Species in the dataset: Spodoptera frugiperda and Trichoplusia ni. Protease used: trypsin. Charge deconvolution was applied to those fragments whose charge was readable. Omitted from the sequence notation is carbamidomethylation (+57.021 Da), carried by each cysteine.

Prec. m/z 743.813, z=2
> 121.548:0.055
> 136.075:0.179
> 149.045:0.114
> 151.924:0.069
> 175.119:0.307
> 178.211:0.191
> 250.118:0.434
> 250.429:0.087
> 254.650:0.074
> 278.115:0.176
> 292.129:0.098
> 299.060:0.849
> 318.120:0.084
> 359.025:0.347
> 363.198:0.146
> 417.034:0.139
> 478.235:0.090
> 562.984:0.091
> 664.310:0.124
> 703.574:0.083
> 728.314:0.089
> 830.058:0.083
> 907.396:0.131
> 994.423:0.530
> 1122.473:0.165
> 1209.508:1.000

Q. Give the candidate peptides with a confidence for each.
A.
1) NYSQSNEWDSTR	99%

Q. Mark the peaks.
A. {"136.075": "imm(Y)", "175.119": "y1", "250.118": "a2", "278.115": "b2", "363.198": "y3", "664.310": "y5", "907.396": "y7", "994.423": "y8", "1122.473": "y9", "1209.508": "y10"}